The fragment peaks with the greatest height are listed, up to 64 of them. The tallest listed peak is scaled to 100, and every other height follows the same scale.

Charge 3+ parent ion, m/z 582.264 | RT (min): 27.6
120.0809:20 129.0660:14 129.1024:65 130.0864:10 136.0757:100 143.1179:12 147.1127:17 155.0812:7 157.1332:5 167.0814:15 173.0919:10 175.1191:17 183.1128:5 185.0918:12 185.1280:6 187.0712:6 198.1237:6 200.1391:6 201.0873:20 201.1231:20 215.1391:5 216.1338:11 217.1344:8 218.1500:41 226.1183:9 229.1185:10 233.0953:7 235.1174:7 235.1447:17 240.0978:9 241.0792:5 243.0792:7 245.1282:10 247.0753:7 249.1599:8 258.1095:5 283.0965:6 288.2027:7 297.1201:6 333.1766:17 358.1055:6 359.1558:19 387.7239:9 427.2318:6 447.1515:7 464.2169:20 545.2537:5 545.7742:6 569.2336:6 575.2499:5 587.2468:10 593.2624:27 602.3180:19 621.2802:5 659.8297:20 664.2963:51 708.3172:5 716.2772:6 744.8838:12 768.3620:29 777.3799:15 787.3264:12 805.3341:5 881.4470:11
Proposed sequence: EMSKEEAYIAEMDAK - 99%
Mods: none | Calculated monoisotopic mass: 1743.7695 Da | Backbone bonds with an ion: 8 of 14 | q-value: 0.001 | Measured neutral mass: 1743.770 Da
Ion assignments:
imm. Y: 136.0757
y1-H2O: 129.1024
y6: 664.2963
y2: 218.1500
y5: 593.2624
y2-NH3: 201.1231
internal EA: 201.0873
y4: 464.2169
y3: 333.1766
y1: 147.1127
y7: 777.3799
b7-H2O: 787.3264
internal SK: 216.1338
b5-H2O: 587.2468
internal EA-CO: 173.0919
y1-NH3: 130.0864
a2: 233.0953
b2-H2O: 243.0792
internal MD: 247.0753
internal AEMD: 447.1515
y2-H2O: 200.1391
internal IA: 185.1280
internal SK-H2O: 198.1237
internal DA: 187.0712
b7: 805.3341
y5-H2O: 575.2499
internal IA-CO: 157.1332

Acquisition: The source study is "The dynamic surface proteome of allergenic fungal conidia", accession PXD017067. The sample: organism: Alternaria alternata; material: resting conidia. Peptides were produced with trypsin as the protease. The instrument in this experiment was Q Exactive.